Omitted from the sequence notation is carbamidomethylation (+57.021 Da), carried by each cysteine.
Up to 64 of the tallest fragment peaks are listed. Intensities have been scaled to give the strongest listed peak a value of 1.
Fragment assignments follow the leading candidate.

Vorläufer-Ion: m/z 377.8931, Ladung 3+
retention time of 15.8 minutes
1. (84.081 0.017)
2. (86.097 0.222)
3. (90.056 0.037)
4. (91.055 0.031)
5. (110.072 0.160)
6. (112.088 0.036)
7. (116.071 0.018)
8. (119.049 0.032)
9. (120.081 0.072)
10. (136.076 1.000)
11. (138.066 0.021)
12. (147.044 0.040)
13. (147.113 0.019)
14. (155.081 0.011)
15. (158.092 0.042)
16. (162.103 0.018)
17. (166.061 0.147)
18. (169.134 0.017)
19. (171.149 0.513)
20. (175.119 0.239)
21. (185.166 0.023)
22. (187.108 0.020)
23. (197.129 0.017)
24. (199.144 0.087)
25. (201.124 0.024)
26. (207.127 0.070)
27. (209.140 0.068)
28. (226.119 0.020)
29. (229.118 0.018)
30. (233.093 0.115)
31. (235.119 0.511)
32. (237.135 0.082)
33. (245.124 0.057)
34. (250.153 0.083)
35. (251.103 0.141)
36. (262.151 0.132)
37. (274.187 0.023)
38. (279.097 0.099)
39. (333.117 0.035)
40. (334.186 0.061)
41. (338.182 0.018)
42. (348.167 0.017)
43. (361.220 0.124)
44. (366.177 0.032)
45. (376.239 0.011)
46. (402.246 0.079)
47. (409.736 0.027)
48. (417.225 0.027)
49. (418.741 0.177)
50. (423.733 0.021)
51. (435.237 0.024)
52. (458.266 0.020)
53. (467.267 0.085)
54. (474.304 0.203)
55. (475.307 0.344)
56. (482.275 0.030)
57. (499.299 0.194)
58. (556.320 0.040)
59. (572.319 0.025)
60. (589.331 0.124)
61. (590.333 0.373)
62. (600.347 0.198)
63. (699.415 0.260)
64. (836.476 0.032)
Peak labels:
| m/z | ion |
|---|---|
| 171.149 | a2+ |
| 699.415 | y7+ |
| 175.119 | y1+ |
| 600.347 | y6+ |
| 499.299 | y5+ |
| 418.741 | y8++ |
| 110.072 | H immonium |
| 199.144 | b2+ |
| 467.267 | y9++ |
| 250.153 | y5++ |
| 402.246 | y4+ |
| 334.186 | internal VPH |
| 158.092 | y1-NH3+ |
| 112.088 | R-NH3 immonium |
| 836.476 | y8+ |
| 482.275 | y5-NH3+ |
| 409.736 | y8-H2O++ |
| 435.237 | internal PHVT |
| 274.187 | y2+ |
| 226.119 | internal PGA |
| 458.266 | y9-H2O++ |
| 338.182 | internal HVT |
Top hit: VVPHVTPGAVR (prob. 0.99)
Modifications: none | Intensity explained: 35% | Cleavages seen: 8 of 10 | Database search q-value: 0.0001 | Protein match: Fibronectin type III domain protein (MXAN_4796, Q1D315) | Species: Myxococcus xanthus

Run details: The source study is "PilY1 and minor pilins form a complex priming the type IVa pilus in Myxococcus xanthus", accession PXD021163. Species of origin: Myxococcus xanthus DK 1622. The sample: strain: DK1622 derivative. The sample was digested using trypsin. Mass spectrometer used: Q Exactive.